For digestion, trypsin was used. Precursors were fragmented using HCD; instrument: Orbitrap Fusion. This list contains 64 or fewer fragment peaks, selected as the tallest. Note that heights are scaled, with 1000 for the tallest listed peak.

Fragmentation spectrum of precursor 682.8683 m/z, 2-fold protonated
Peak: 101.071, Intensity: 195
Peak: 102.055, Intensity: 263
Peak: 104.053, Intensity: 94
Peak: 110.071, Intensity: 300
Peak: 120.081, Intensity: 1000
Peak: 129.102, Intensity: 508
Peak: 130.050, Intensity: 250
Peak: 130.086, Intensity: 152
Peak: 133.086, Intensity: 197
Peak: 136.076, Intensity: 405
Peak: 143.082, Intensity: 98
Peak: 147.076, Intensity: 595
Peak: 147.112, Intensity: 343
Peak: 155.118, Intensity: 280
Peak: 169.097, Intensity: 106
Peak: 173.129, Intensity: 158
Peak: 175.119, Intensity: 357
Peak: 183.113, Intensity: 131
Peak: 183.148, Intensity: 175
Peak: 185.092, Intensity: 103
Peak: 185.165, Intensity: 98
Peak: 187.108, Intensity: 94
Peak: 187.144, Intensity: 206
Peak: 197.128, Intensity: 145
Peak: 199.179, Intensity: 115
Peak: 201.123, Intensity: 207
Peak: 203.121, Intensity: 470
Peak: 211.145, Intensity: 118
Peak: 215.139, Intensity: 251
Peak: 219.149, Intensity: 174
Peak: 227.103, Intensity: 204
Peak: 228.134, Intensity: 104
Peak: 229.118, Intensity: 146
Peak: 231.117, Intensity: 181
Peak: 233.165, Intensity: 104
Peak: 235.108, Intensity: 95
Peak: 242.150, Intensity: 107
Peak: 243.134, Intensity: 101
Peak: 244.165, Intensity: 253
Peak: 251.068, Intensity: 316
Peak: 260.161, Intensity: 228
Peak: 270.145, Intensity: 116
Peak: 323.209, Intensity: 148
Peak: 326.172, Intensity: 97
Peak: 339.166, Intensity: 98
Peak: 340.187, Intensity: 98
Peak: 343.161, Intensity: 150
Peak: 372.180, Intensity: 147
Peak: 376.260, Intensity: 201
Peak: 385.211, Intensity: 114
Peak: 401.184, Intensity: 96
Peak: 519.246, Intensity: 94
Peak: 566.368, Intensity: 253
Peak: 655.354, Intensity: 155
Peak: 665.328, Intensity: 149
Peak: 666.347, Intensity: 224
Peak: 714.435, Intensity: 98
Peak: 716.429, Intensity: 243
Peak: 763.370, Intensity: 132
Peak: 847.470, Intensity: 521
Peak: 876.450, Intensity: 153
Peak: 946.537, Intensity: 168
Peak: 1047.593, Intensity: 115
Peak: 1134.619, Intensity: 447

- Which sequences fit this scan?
  VMSTVMSELIVR
Match confidence: almost certain

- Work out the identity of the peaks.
  847.470	y7
203.121	a2
1134.619	y10
175.119	y1
102.055	immonium E
716.429	y6
231.117	b2
946.537	y8
1047.593	y9
401.184	b4-H2O
104.053	immonium M